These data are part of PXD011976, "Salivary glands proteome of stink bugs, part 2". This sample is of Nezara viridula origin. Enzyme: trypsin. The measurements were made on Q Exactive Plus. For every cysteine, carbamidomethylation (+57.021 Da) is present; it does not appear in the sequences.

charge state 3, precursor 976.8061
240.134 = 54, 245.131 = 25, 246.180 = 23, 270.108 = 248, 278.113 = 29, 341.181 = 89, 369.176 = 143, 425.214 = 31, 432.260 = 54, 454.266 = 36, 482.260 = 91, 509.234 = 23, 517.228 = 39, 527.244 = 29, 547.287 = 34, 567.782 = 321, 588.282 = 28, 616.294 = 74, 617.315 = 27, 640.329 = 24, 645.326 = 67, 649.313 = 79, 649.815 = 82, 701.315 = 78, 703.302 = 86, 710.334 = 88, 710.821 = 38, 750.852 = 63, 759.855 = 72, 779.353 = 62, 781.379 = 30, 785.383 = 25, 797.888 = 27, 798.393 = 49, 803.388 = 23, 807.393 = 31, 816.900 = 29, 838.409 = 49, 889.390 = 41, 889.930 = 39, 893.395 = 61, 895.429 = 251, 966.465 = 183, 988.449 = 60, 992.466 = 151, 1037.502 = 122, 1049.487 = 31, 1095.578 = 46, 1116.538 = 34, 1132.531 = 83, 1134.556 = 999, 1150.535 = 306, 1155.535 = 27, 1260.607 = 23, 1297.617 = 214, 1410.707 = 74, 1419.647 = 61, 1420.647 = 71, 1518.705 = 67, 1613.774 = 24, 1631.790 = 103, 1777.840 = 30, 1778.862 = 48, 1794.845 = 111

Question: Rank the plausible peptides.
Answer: KSDGEVYNVGTPGDVLYPAAGGAYDWVK - 99%

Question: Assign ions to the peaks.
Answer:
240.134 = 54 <PAA internal>, 245.131 = 25 <unassigned>, 246.180 = 23 <y2>, 270.108 = 248 <PGD internal>, 278.113 = 29 <YN internal>, 341.181 = 89 <unassigned>, 369.176 = 143 <PGDV internal>, 425.214 = 31 <PAAGGA internal>, 432.260 = 54 <y3>, 454.266 = 36 <unassigned>, 482.260 = 91 <PGDVL internal>, 509.234 = 23 <unassigned>, 517.228 = 39 <b5>, 527.244 = 29 <unassigned>, 547.287 = 34 <y4>, 567.782 = 321 <y11^2+>, 588.282 = 28 <unassigned>, 616.294 = 74 <b6>, 617.315 = 27 <unassigned>, 640.329 = 24 <unassigned>, 645.326 = 67 <PGDVLY internal>, 649.313 = 79 <y12^2+>, 649.815 = 82 <y12^2+ isotope>, 701.315 = 78 <b14-H2O^2+>, 703.302 = 86 <unassigned>, 710.334 = 88 <unassigned>, 710.821 = 38 <unassigned>, 750.852 = 63 <b15-H2O^2+>, 759.855 = 72 <b15^2+>, 779.353 = 62 <b7>, 781.379 = 30 <y6>, 785.383 = 25 <unassigned>, 797.888 = 27 <unassigned>, 798.393 = 49 <unassigned>, 803.388 = 23 <unassigned>, 807.393 = 31 <b16-H2O^2+>, 816.900 = 29 <unassigned>, 838.409 = 49 <y7>, 889.390 = 41 <unassigned>, 889.930 = 39 <unassigned>, 893.395 = 61 <b8>, 895.429 = 251 <y8>, 966.465 = 183 <y9>, 988.449 = 60 <unassigned>, 992.466 = 151 <b9>, 1037.502 = 122 <y10>, 1049.487 = 31 <b10>, 1095.578 = 46 <unassigned>, 1116.538 = 34 <y11-H2O>, 1132.531 = 83 <b11-H2O>, 1134.556 = 999 <y11>, 1150.535 = 306 <b11>, 1155.535 = 27 <unassigned>, 1260.607 = 23 <unassigned>, 1297.617 = 214 <y12>, 1410.707 = 74 <y13>, 1419.647 = 61 <b14>, 1420.647 = 71 <b14 isotope>, 1518.705 = 67 <b15>, 1613.774 = 24 <b16-H2O>, 1631.790 = 103 <b16>, 1777.840 = 30 <unassigned>, 1778.862 = 48 <y17>, 1794.845 = 111 <b17>

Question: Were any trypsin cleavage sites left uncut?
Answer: missed=1; after K1.

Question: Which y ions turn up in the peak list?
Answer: y2, y3, y4, y6, y7, y8, y9, y10, y11, y12, y13 and y17.

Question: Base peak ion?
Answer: m/z 1134.556 is assigned as y11, that is, the last 11 residues (PAAGGAYDWVK), charge 1+.

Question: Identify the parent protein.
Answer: Peptidase M14 domain-containing protein (NEZAVI_LOCUS11112, A0A9P0MRF5), residues 330 to 357.